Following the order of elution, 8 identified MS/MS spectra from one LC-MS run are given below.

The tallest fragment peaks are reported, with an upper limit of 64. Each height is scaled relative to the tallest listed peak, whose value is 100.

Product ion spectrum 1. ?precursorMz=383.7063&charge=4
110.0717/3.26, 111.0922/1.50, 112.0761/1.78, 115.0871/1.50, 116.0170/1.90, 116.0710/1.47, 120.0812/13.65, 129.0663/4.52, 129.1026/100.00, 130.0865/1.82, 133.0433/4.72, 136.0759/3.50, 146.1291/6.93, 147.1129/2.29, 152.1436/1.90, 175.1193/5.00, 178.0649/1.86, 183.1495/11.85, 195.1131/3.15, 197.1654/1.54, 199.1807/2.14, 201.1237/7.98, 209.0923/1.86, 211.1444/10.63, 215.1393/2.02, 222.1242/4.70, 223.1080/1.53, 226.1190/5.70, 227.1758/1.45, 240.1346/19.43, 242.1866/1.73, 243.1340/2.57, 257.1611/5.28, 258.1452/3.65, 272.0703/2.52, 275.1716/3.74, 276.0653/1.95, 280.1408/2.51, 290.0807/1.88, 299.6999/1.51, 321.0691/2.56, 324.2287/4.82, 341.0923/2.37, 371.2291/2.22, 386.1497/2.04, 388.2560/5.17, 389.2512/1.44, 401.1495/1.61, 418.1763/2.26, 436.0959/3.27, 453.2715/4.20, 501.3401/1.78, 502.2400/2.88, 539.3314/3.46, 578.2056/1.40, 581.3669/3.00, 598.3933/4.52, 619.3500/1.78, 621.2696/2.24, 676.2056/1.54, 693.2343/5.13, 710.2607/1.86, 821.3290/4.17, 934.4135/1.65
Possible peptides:
  KSQAWSDMPQIIK - 85%
Explained intensity: 36%
Cleavages seen: 3 of 12
Protein: Capping protein inhibiting regulator of actin like (Cracdl, E9Q3M9)
Organism: Mus musculus
Annotation:
110.0717/3.26 (unassigned), 111.0922/1.50 (unassigned), 112.0761/1.78 (unassigned), 115.0871/1.50 (unassigned), 116.0170/1.90 (unassigned), 116.0710/1.47 (unassigned), 120.0812/13.65 (unassigned), 129.0663/4.52 (unassigned), 129.1026/100.00 (y1-H2O), 130.0865/1.82 (y1-NH3), 133.0433/4.72 (unassigned), 136.0759/3.50 (unassigned), 146.1291/6.93 (unassigned), 147.1129/2.29 (y1), 152.1436/1.90 (unassigned), 175.1193/5.00 (unassigned), 178.0649/1.86 (unassigned), 183.1495/11.85 (unassigned), 195.1131/3.15 (unassigned), 197.1654/1.54 (unassigned), 199.1807/2.14 (unassigned), 201.1237/7.98 (unassigned), 209.0923/1.86 (unassigned), 211.1444/10.63 (unassigned), 215.1393/2.02 (unassigned), 222.1242/4.70 (unassigned), 223.1080/1.53 (unassigned), 226.1190/5.70 (unassigned), 227.1758/1.45 (unassigned), 240.1346/19.43 (unassigned), 242.1866/1.73 (y2-H2O), 243.1340/2.57 (unassigned), 257.1611/5.28 (unassigned), 258.1452/3.65 (unassigned), 272.0703/2.52 (unassigned), 275.1716/3.74 (unassigned), 276.0653/1.95 (unassigned), 280.1408/2.51 (unassigned), 290.0807/1.88 (unassigned), 299.6999/1.51 (y5(2+)), 321.0691/2.56 (unassigned), 324.2287/4.82 (unassigned), 341.0923/2.37 (unassigned), 371.2291/2.22 (unassigned), 386.1497/2.04 (unassigned), 388.2560/5.17 (unassigned), 389.2512/1.44 (unassigned), 401.1495/1.61 (unassigned), 418.1763/2.26 (unassigned), 436.0959/3.27 (unassigned), 453.2715/4.20 (unassigned), 501.3401/1.78 (y4), 502.2400/2.88 (unassigned), 539.3314/3.46 (unassigned), 578.2056/1.40 (unassigned), 581.3669/3.00 (y5-NH3), 598.3933/4.52 (y5), 619.3500/1.78 (unassigned), 621.2696/2.24 (unassigned), 676.2056/1.54 (unassigned), 693.2343/5.13 (unassigned), 710.2607/1.86 (unassigned), 821.3290/4.17 (unassigned), 934.4135/1.65 (b8)

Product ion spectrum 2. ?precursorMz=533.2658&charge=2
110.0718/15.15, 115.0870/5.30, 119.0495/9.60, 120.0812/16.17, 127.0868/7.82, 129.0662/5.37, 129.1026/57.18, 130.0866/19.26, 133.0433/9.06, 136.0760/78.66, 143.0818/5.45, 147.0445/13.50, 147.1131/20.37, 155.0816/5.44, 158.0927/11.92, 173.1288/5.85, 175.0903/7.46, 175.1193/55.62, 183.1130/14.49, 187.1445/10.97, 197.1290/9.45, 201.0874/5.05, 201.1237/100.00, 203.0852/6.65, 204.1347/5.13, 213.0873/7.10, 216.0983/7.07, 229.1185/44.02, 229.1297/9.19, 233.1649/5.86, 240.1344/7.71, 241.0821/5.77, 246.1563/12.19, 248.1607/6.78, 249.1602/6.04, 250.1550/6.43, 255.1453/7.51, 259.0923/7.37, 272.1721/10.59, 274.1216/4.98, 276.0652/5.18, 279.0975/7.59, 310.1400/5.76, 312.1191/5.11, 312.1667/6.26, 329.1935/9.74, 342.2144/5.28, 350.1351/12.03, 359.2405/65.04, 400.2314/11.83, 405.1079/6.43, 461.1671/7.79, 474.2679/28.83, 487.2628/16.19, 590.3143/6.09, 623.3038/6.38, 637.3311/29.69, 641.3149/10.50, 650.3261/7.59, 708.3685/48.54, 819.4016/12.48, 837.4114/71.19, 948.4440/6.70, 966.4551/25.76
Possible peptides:
  VEEAYDLAR - 99%
Explained intensity: 60%
Cleavages seen: 8 of 8
Protein: Proteasome subunit beta type-5 (Psmb5, O55234)
Organism: Mus musculus
Annotation:
110.0718/15.15 (unassigned), 115.0870/5.30 (unassigned), 119.0495/9.60 (unassigned), 120.0812/16.17 (unassigned), 127.0868/7.82 (unassigned), 129.0662/5.37 (unassigned), 129.1026/57.18 (unassigned), 130.0866/19.26 (unassigned), 133.0433/9.06 (unassigned), 136.0760/78.66 (imm Y), 143.0818/5.45 (unassigned), 147.0445/13.50 (unassigned), 147.1131/20.37 (unassigned), 155.0816/5.44 (unassigned), 158.0927/11.92 (y1-NH3), 173.1288/5.85 (unassigned), 175.0903/7.46 (unassigned), 175.1193/55.62 (y1), 183.1130/14.49 (unassigned), 187.1445/10.97 (unassigned), 197.1290/9.45 (unassigned), 201.0874/5.05 (EA internal), 201.1237/100.00 (a2), 203.0852/6.65 (unassigned), 204.1347/5.13 (unassigned), 213.0873/7.10 (unassigned), 216.0983/7.07 (unassigned), 229.1185/44.02 (b2), 229.1297/9.19 (y2-NH3), 233.1649/5.86 (unassigned), 240.1344/7.71 (unassigned), 241.0821/5.77 (EE-H2O internal), 246.1563/12.19 (y2), 248.1607/6.78 (unassigned), 249.1602/6.04 (unassigned), 250.1550/6.43 (unassigned), 255.1453/7.51 (unassigned), 259.0923/7.37 (EE internal), 272.1721/10.59 (unassigned), 274.1216/4.98 (unassigned), 276.0652/5.18 (unassigned), 279.0975/7.59 (YD internal), 310.1400/5.76 (unassigned), 312.1191/5.11 (unassigned), 312.1667/6.26 (unassigned), 329.1935/9.74 (unassigned), 342.2144/5.28 (y3-NH3), 350.1351/12.03 (AYD internal), 359.2405/65.04 (y3), 400.2314/11.83 (unassigned), 405.1079/6.43 (unassigned), 461.1671/7.79 (unassigned), 474.2679/28.83 (y4), 487.2628/16.19 (unassigned), 590.3143/6.09 (unassigned), 623.3038/6.38 (unassigned), 637.3311/29.69 (y5), 641.3149/10.50 (unassigned), 650.3261/7.59 (unassigned), 708.3685/48.54 (y6), 819.4016/12.48 (y7-H2O), 837.4114/71.19 (y7), 948.4440/6.70 (y8-H2O), 966.4551/25.76 (y8)

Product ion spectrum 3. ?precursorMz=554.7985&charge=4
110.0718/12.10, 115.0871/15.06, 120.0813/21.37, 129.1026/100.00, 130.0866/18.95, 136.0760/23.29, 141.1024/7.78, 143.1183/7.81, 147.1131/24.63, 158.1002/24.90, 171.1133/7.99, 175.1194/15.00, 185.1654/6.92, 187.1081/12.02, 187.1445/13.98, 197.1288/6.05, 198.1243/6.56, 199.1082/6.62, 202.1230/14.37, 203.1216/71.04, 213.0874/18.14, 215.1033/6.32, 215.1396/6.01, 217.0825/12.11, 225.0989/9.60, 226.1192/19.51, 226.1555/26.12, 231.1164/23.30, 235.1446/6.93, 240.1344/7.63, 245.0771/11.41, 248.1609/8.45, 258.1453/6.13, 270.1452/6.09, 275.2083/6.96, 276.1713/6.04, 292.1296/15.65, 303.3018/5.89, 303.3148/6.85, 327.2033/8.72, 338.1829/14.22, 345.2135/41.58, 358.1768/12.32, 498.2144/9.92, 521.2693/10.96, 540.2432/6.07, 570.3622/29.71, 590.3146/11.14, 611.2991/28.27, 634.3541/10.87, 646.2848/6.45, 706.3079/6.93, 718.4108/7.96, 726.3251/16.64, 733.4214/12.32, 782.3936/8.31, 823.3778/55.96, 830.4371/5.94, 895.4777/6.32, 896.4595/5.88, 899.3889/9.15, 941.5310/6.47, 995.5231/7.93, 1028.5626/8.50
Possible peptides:
  MVAPQYQELKSEEIPKPTK - 90%
Explained intensity: 38%
Cleavages seen: 7 of 18
Annotation:
110.0718/12.10 (unassigned), 115.0871/15.06 (unassigned), 120.0813/21.37 (unassigned), 129.1026/100.00 (y1-H2O), 130.0866/18.95 (y1-NH3), 136.0760/23.29 (imm Y), 141.1024/7.78 (unassigned), 143.1183/7.81 (unassigned), 147.1131/24.63 (y1), 158.1002/24.90 (unassigned), 171.1133/7.99 (unassigned), 175.1194/15.00 (unassigned), 185.1654/6.92 (unassigned), 187.1081/12.02 (unassigned), 187.1445/13.98 (unassigned), 197.1288/6.05 (unassigned), 198.1243/6.56 (unassigned), 199.1082/6.62 (unassigned), 202.1230/14.37 (unassigned), 203.1216/71.04 (a2), 213.0874/18.14 (unassigned), 215.1033/6.32 (unassigned), 215.1396/6.01 (unassigned), 217.0825/12.11 (unassigned), 225.0989/9.60 (unassigned), 226.1192/19.51 (unassigned), 226.1555/26.12 (unassigned), 231.1164/23.30 (b2), 235.1446/6.93 (unassigned), 240.1344/7.63 (unassigned), 245.0771/11.41 (unassigned), 248.1609/8.45 (y2), 258.1453/6.13 (unassigned), 270.1452/6.09 (unassigned), 275.2083/6.96 (unassigned), 276.1713/6.04 (unassigned), 292.1296/15.65 (unassigned), 303.3018/5.89 (unassigned), 303.3148/6.85 (unassigned), 327.2033/8.72 (y3-H2O), 338.1829/14.22 (unassigned), 345.2135/41.58 (y3), 358.1768/12.32 (unassigned), 498.2144/9.92 (unassigned), 521.2693/10.96 (unassigned), 540.2432/6.07 (unassigned), 570.3622/29.71 (y5), 590.3146/11.14 (unassigned), 611.2991/28.27 (unassigned), 634.3541/10.87 (unassigned), 646.2848/6.45 (PQYQE internal), 706.3079/6.93 (unassigned), 718.4108/7.96 (unassigned), 726.3251/16.64 (unassigned), 733.4214/12.32 (unassigned), 782.3936/8.31 (unassigned), 823.3778/55.96 (unassigned), 830.4371/5.94 (unassigned), 895.4777/6.32 (unassigned), 896.4595/5.88 (unassigned), 899.3889/9.15 (unassigned), 941.5310/6.47 (y8), 995.5231/7.93 (unassigned), 1028.5626/8.50 (y9)

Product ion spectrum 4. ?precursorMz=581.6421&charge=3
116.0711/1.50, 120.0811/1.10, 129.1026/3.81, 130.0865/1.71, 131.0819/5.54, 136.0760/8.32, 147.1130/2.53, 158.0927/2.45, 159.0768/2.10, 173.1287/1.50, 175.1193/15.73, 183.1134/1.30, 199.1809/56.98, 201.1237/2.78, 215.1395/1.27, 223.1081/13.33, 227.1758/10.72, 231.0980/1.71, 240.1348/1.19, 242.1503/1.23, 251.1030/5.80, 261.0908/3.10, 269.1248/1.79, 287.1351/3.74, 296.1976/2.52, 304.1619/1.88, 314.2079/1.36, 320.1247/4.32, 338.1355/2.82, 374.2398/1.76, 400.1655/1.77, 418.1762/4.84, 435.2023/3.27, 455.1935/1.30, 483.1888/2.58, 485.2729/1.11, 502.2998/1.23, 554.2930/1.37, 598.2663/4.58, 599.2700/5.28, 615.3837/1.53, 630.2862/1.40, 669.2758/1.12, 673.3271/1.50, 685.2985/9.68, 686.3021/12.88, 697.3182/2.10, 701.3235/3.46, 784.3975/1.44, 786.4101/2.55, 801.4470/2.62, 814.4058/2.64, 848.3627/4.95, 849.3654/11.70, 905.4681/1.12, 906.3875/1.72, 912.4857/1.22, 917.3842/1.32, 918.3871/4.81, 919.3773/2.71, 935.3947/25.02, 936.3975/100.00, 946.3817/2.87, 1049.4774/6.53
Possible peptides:
  SAADREALQGEIQNLK - 90%
Explained intensity: 9%
Cleavages seen: 9 of 15
Protein: Ciliary rootlet coiled-coil protein 2 (Crocc2, F6XLV1)
Organism: Mus musculus
Annotation:
116.0711/1.50 (unassigned), 120.0811/1.10 (unassigned), 129.1026/3.81 (y1-H2O), 130.0865/1.71 (y1-NH3), 131.0819/5.54 (a2), 136.0760/8.32 (unassigned), 147.1130/2.53 (y1), 158.0927/2.45 (unassigned), 159.0768/2.10 (b2), 173.1287/1.50 (unassigned), 175.1193/15.73 (unassigned), 183.1134/1.30 (unassigned), 199.1809/56.98 (unassigned), 201.1237/2.78 (unassigned), 215.1395/1.27 (unassigned), 223.1081/13.33 (unassigned), 227.1758/10.72 (unassigned), 231.0980/1.71 (unassigned), 240.1348/1.19 (unassigned), 242.1503/1.23 (unassigned), 251.1030/5.80 (unassigned), 261.0908/3.10 (unassigned), 269.1248/1.79 (unassigned), 287.1351/3.74 (unassigned), 296.1976/2.52 (unassigned), 304.1619/1.88 (unassigned), 314.2079/1.36 (unassigned), 320.1247/4.32 (unassigned), 338.1355/2.82 (unassigned), 374.2398/1.76 (y3), 400.1655/1.77 (unassigned), 418.1762/4.84 (unassigned), 435.2023/3.27 (unassigned), 455.1935/1.30 (unassigned), 483.1888/2.58 (unassigned), 485.2729/1.11 (y4-NH3), 502.2998/1.23 (y4), 554.2930/1.37 (unassigned), 598.2663/4.58 (unassigned), 599.2700/5.28 (unassigned), 615.3837/1.53 (y5), 630.2862/1.40 (b6), 669.2758/1.12 (unassigned), 673.3271/1.50 (a7), 685.2985/9.68 (unassigned), 686.3021/12.88 (unassigned), 697.3182/2.10 (unassigned), 701.3235/3.46 (b7), 784.3975/1.44 (unassigned), 786.4101/2.55 (a8), 801.4470/2.62 (y7), 814.4058/2.64 (b8), 848.3627/4.95 (unassigned), 849.3654/11.70 (unassigned), 905.4681/1.12 (unassigned), 906.3875/1.72 (unassigned), 912.4857/1.22 (y8-NH3), 917.3842/1.32 (unassigned), 918.3871/4.81 (unassigned), 919.3773/2.71 (unassigned), 935.3947/25.02 (unassigned), 936.3975/100.00 (unassigned), 946.3817/2.87 (unassigned), 1049.4774/6.53 (unassigned)
Probably co-isolated: LISYSYMER (2+, m/z 581.29): y1 175.1193, b2 227.1758, y2 304.1619, b3 314.2079, y3 435.2023, y4 598.2663, y5 685.2985, y6 848.3627, y7 935.3947

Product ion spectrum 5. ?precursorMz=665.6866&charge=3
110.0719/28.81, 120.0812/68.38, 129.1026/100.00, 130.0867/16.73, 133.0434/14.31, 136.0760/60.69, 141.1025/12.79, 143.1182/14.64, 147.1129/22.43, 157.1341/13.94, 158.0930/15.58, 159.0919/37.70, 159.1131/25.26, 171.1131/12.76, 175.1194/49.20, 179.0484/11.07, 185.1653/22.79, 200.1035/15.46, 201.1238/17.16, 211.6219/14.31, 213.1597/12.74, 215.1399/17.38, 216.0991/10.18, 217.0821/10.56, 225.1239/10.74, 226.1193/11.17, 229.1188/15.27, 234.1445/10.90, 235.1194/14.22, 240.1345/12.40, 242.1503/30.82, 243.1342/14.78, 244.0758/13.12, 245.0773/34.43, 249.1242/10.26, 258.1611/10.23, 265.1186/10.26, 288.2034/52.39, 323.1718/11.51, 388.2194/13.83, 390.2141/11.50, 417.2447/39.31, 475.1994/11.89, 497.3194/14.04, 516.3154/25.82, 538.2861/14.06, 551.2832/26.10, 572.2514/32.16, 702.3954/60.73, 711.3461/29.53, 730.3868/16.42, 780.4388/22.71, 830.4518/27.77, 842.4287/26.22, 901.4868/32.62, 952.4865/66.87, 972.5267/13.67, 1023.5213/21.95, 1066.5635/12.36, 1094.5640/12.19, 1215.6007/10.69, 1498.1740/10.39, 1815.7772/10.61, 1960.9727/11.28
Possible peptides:
  LQVRPADGDAAAQWVEIR - 99%
Explained intensity: 37%
Cleavages seen: 12 of 17
Protein: D-aminoacyl-tRNA deacylase 2 (Dtd2, Q8BHA3)
Organism: Mus musculus
Annotation:
110.0719/28.81 (unassigned), 120.0812/68.38 (unassigned), 129.1026/100.00 (unassigned), 130.0867/16.73 (unassigned), 133.0434/14.31 (unassigned), 136.0760/60.69 (unassigned), 141.1025/12.79 (unassigned), 143.1182/14.64 (unassigned), 147.1129/22.43 (unassigned), 157.1341/13.94 (unassigned), 158.0930/15.58 (y1-NH3), 159.0919/37.70 (imm W), 159.1131/25.26 (unassigned), 171.1131/12.76 (unassigned), 175.1194/49.20 (y1), 179.0484/11.07 (unassigned), 185.1653/22.79 (unassigned), 200.1035/15.46 (unassigned), 201.1238/17.16 (unassigned), 211.6219/14.31 (unassigned), 213.1597/12.74 (unassigned), 215.1399/17.38 (unassigned), 216.0991/10.18 (unassigned), 217.0821/10.56 (unassigned), 225.1239/10.74 (b2-NH3), 226.1193/11.17 (unassigned), 229.1188/15.27 (unassigned), 234.1445/10.90 (unassigned), 235.1194/14.22 (unassigned), 240.1345/12.40 (unassigned), 242.1503/30.82 (b2), 243.1342/14.78 (unassigned), 244.0758/13.12 (unassigned), 245.0773/34.43 (unassigned), 249.1242/10.26 (unassigned), 258.1611/10.23 (unassigned), 265.1186/10.26 (unassigned), 288.2034/52.39 (y2), 323.1718/11.51 (unassigned), 388.2194/13.83 (unassigned), 390.2141/11.50 (unassigned), 417.2447/39.31 (y3), 475.1994/11.89 (unassigned), 497.3194/14.04 (b4), 516.3154/25.82 (y4), 538.2861/14.06 (unassigned), 551.2832/26.10 (unassigned), 572.2514/32.16 (unassigned), 702.3954/60.73 (y5), 711.3461/29.53 (unassigned), 730.3868/16.42 (unassigned), 780.4388/22.71 (b7), 830.4518/27.77 (y6), 842.4287/26.22 (unassigned), 901.4868/32.62 (y7), 952.4865/66.87 (b9), 972.5267/13.67 (y8), 1023.5213/21.95 (b10), 1066.5635/12.36 (a11), 1094.5640/12.19 (b11), 1215.6007/10.69 (unassigned), 1498.1740/10.39 (unassigned), 1815.7772/10.61 (unassigned), 1960.9727/11.28 (unassigned)

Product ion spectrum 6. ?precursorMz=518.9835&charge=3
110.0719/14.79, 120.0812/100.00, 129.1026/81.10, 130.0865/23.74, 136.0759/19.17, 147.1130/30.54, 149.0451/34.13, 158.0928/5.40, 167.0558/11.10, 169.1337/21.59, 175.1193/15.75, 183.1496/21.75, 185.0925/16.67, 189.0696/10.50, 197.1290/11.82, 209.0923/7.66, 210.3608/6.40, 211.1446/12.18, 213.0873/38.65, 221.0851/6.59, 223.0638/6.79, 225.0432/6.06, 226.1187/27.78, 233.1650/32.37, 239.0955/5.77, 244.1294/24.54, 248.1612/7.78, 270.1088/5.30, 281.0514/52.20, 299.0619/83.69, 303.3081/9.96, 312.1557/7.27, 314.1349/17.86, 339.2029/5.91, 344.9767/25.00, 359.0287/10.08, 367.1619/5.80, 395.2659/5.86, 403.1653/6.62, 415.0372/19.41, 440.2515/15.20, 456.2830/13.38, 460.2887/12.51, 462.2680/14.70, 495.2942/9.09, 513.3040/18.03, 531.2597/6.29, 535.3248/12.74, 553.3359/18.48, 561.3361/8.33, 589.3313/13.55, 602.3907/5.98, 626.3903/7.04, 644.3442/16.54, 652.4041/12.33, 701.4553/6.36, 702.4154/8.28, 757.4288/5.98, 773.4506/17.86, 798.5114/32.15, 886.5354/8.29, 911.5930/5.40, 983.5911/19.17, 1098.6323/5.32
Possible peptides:
  MGVDKIIPVDKLVK - 90%
Explained intensity: 22%
Cleavages seen: 8 of 13
Protein: Microtubule-associated protein RP/EB family member 1 (Mapre1, Q61166)
Organism: Mus musculus
Annotation:
110.0719/14.79 (unassigned), 120.0812/100.00 (unassigned), 129.1026/81.10 (y1-H2O), 130.0865/23.74 (y1-NH3), 136.0759/19.17 (unassigned), 147.1130/30.54 (y1), 149.0451/34.13 (unassigned), 158.0928/5.40 (unassigned), 167.0558/11.10 (unassigned), 169.1337/21.59 (unassigned), 175.1193/15.75 (unassigned), 183.1496/21.75 (unassigned), 185.0925/16.67 (unassigned), 189.0696/10.50 (b2), 197.1290/11.82 (unassigned), 209.0923/7.66 (unassigned), 210.3608/6.40 (unassigned), 211.1446/12.18 (unassigned), 213.0873/38.65 (unassigned), 221.0851/6.59 (unassigned), 223.0638/6.79 (unassigned), 225.0432/6.06 (unassigned), 226.1187/27.78 (unassigned), 233.1650/32.37 (unassigned), 239.0955/5.77 (unassigned), 244.1294/24.54 (unassigned), 248.1612/7.78 (unassigned), 270.1088/5.30 (unassigned), 281.0514/52.20 (unassigned), 299.0619/83.69 (unassigned), 303.3081/9.96 (unassigned), 312.1557/7.27 (unassigned), 314.1349/17.86 (unassigned), 339.2029/5.91 (unassigned), 344.9767/25.00 (unassigned), 359.0287/10.08 (unassigned), 367.1619/5.80 (unassigned), 395.2659/5.86 (unassigned), 403.1653/6.62 (b4), 415.0372/19.41 (unassigned), 440.2515/15.20 (unassigned), 456.2830/13.38 (unassigned), 460.2887/12.51 (unassigned), 462.2680/14.70 (unassigned), 495.2942/9.09 (unassigned), 513.3040/18.03 (prec-NH3(3+)), 531.2597/6.29 (b5), 535.3248/12.74 (unassigned), 553.3359/18.48 (unassigned), 561.3361/8.33 (unassigned), 589.3313/13.55 (unassigned), 602.3907/5.98 (y5), 626.3903/7.04 (unassigned), 644.3442/16.54 (b6), 652.4041/12.33 (unassigned), 701.4553/6.36 (y6), 702.4154/8.28 (unassigned), 757.4288/5.98 (b7), 773.4506/17.86 (unassigned), 798.5114/32.15 (y7), 886.5354/8.29 (unassigned), 911.5930/5.40 (y8), 983.5911/19.17 (unassigned), 1098.6323/5.32 (unassigned)

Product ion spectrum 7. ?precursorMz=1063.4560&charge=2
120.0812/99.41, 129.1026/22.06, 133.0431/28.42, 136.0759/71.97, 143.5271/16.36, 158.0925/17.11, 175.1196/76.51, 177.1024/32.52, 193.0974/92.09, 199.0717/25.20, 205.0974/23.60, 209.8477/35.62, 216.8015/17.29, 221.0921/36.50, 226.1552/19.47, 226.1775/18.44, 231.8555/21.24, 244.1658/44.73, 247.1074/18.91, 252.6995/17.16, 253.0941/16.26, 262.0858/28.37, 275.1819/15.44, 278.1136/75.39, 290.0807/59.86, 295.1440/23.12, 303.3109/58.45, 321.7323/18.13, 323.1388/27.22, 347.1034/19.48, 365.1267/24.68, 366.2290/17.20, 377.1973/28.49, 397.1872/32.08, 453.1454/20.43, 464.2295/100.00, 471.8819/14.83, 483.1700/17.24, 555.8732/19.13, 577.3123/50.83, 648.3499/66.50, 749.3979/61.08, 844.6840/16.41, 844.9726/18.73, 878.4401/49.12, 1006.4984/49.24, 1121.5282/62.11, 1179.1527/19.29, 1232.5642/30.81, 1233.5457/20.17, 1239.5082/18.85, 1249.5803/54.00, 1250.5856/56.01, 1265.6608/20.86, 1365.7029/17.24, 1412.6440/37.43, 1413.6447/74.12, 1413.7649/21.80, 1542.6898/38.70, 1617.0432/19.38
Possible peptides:
  GYGFC(cam)EYQDQETALSAMR - 99%
Explained intensity: 62%
Cleavages seen: 13 of 17
Annotation:
120.0812/99.41 (imm F), 129.1026/22.06 (unassigned), 133.0431/28.42 (imm C(cam)), 136.0759/71.97 (imm Y), 143.5271/16.36 (unassigned), 158.0925/17.11 (y1-NH3), 175.1196/76.51 (y1), 177.1024/32.52 (GF-CO internal), 193.0974/92.09 (a2), 199.0717/25.20 (unassigned), 205.0974/23.60 (GF internal), 209.8477/35.62 (unassigned), 216.8015/17.29 (unassigned), 221.0921/36.50 (b2), 226.1552/19.47 (unassigned), 226.1775/18.44 (unassigned), 231.8555/21.24 (unassigned), 244.1658/44.73 (unassigned), 247.1074/18.91 (unassigned), 252.6995/17.16 (unassigned), 253.0941/16.26 (unassigned), 262.0858/28.37 (C(cam)E-CO internal), 275.1819/15.44 (unassigned), 278.1136/75.39 (b3), 290.0807/59.86 (C(cam)E internal), 295.1440/23.12 (unassigned), 303.3109/58.45 (unassigned), 321.7323/18.13 (unassigned), 323.1388/27.22 (unassigned), 347.1034/19.48 (unassigned), 365.1267/24.68 (GFC(cam) internal), 366.2290/17.20 (unassigned), 377.1973/28.49 (y3), 397.1872/32.08 (unassigned), 453.1454/20.43 (C(cam)EY internal), 464.2295/100.00 (y4), 471.8819/14.83 (unassigned), 483.1700/17.24 (unassigned), 555.8732/19.13 (unassigned), 577.3123/50.83 (y5), 648.3499/66.50 (y6), 749.3979/61.08 (y7), 844.6840/16.41 (unassigned), 844.9726/18.73 (unassigned), 878.4401/49.12 (y8), 1006.4984/49.24 (y9), 1121.5282/62.11 (y10), 1179.1527/19.29 (unassigned), 1232.5642/30.81 (y11-NH3), 1233.5457/20.17 (unassigned), 1239.5082/18.85 (unassigned), 1249.5803/54.00 (y11), 1250.5856/56.01 (y11 M+1), 1265.6608/20.86 (unassigned), 1365.7029/17.24 (unassigned), 1412.6440/37.43 (y12), 1413.6447/74.12 (unassigned), 1413.7649/21.80 (unassigned), 1542.6898/38.70 (unassigned), 1617.0432/19.38 (unassigned)

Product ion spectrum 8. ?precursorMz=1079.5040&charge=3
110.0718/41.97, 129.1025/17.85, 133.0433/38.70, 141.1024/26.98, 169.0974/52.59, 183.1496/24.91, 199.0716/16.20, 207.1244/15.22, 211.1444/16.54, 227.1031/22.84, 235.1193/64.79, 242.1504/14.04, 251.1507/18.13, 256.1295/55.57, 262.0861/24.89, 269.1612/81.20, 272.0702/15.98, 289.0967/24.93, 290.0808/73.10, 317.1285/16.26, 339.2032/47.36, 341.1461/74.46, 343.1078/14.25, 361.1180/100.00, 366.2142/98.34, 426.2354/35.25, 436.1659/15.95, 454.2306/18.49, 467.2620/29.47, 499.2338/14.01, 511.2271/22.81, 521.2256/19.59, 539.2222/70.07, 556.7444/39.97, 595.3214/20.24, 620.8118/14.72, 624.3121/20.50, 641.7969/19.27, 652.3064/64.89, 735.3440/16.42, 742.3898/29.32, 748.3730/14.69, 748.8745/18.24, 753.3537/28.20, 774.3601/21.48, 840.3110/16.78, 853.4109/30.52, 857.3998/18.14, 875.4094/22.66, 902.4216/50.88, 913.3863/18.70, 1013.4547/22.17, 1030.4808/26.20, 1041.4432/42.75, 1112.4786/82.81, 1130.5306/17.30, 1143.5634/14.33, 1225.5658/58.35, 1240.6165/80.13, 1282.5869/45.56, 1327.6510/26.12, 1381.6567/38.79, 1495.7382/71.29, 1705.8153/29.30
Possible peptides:
  SQDAHITC(cam)QALGVC(cam)EAPASPLQC(cam)FQTPHL - 99%
Explained intensity: 88%
Cleavages seen: 20 of 28
Protein: Pulmonary surfactant-associated protein B (Sftpb, P50405)
Organism: Mus musculus
Annotation:
110.0718/41.97 (imm H), 129.1025/17.85 (unassigned), 133.0433/38.70 (imm C(cam)), 141.1024/26.98 (AP-CO internal), 169.0974/52.59 (AP internal), 183.1496/24.91 (PL-CO internal), 199.0716/16.20 (b2-NH3), 207.1244/15.22 (PH-CO internal), 211.1444/16.54 (PL internal), 227.1031/22.84 (unassigned), 235.1193/64.79 (PH internal), 242.1504/14.04 (LQ internal), 251.1507/18.13 (y2-H2O), 256.1295/55.57 (PAS internal), 262.0861/24.89 (TC(cam) internal), 269.1612/81.20 (y2), 272.0702/15.98 (C(cam)E-H2O internal), 289.0967/24.93 (C(cam)Q internal), 290.0808/73.10 (C(cam)E internal), 317.1285/16.26 (GVC(cam) internal), 339.2032/47.36 (PLQ internal), 341.1461/74.46 (unassigned), 343.1078/14.25 (C(cam)EA-H2O internal), 361.1180/100.00 (C(cam)EA internal), 366.2142/98.34 (y3), 426.2354/35.25 (SPLQ internal), 436.1659/15.95 (QC(cam)F internal), 454.2306/18.49 (unassigned), 467.2620/29.47 (y4), 499.2338/14.01 (PLQC(cam) internal), 511.2271/22.81 (a5), 521.2256/19.59 (b9(2+)), 539.2222/70.07 (b5), 556.7444/39.97 (b10(2+)), 595.3214/20.24 (y5), 620.8118/14.72 (y10(2+)), 624.3121/20.50 (a6), 641.7969/19.27 (b12(2+)), 652.3064/64.89 (b6), 735.3440/16.42 (b7-H2O), 742.3898/29.32 (y6), 748.3730/14.69 (y13(2+)), 748.8745/18.24 (y13(2+) M+1), 753.3537/28.20 (b7), 774.3601/21.48 (PLQC(cam)FQ internal), 840.3110/16.78 (unassigned), 853.4109/30.52 (unassigned), 857.3998/18.14 (unassigned), 875.4094/22.66 (unassigned), 902.4216/50.88 (y7), 913.3863/18.70 (b8), 1013.4547/22.17 (y8-NH3), 1030.4808/26.20 (y8), 1041.4432/42.75 (b9), 1112.4786/82.81 (b10), 1130.5306/17.30 (unassigned), 1143.5634/14.33 (y9), 1225.5658/58.35 (b11), 1240.6165/80.13 (y10), 1282.5869/45.56 (b12), 1327.6510/26.12 (y11), 1381.6567/38.79 (b13), 1495.7382/71.29 (y13), 1705.8153/29.30 (unassigned)

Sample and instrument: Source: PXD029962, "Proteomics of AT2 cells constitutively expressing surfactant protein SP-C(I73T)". This one is from Mus musculus. Proteomic comparison of isolated lung alveolar type 2 cells from postnatal day 21 mice. Mice carry the surfactant protein C I73T knock-in mutation, with or without AT2-specific Emc3 deletion, and are compared with controls. The aim is to see how Emc3 loss changes the proteome altered by the mutation. Sample conditions: strain: C57BL/6J; material: isolated lung alveolar type 2 cells; genotype: Sftpc I73T knock-in with Emc3 deletion in AT2 cells (I73T/CreERT;Emc3 flox/flox). Enzyme used for proteolysis: trypsin. Tandem mass spectra were obtained on Q Exactive HF by means of HCD fragmentation.